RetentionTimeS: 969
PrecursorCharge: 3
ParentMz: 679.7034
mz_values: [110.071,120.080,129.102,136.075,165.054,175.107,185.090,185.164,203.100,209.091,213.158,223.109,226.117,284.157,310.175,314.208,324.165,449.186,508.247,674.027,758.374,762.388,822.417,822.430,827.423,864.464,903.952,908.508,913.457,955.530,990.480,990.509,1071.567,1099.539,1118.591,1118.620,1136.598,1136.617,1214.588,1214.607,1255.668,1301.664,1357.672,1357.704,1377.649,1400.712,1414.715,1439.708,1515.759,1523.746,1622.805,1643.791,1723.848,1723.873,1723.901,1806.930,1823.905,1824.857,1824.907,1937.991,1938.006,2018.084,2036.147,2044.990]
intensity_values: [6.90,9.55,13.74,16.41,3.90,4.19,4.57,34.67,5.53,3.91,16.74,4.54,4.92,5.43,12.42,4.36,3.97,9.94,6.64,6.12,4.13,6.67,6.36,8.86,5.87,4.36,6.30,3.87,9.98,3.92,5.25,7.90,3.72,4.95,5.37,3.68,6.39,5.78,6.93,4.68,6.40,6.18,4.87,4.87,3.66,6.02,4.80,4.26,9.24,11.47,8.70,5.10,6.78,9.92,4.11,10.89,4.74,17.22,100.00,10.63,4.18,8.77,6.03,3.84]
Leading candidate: VITTVSHYLDREVVDKY
Confidence: firm, 99%
Could also be: none found
Mass error: +15.0 ppm | Observed mass: 2036.088 Da | Order not fixed by the main ion series: S6-Y8, L9-D10, R11-E12, V13-D15, K16-Y17
Peak identities: 1824.907 -> y15 | 185.164 -> a2 | 213.158 -> b2 | 136.075 -> immonium Y | 310.175 -> y2 | 1523.746 -> y12 | 1806.930 -> y15-18 | 1937.991 -> y16 | 1723.873 -> y14 | 1622.805 -> y13 | 110.071 -> immonium H | 762.388 -> y12(2+) | 1136.598 -> y9 | 903.952 -> y15-18(2+) | 674.027 -> precursor-17(3+) | 203.100 -> internal-TT | 1118.591 -> y9-18 | 1414.715 -> b12 | 185.090 -> internal-TT-18 | 864.464 -> b15(2+) | 314.208 -> b3 | 175.107 -> internal-TT-28 | 324.165 -> internal-VSH | 908.508 -> y7

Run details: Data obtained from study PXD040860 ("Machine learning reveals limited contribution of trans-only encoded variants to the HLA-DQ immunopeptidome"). The specimen is from Homo sapiens. The sample: run type: fraction series; strain: IHW09061; material: HLA-homozygous B lymphoblastoid cells; medium: RPMI with 15% fetal bovine serum and sodium pyruvate; extract: HLA-DQ-bound peptides (SPVL3 antibody affinity eluate); fraction: RP-HPLC fraction 22. Peptides analyzed as is, no protease digest. MS/MS acquired on TripleTOF 5600.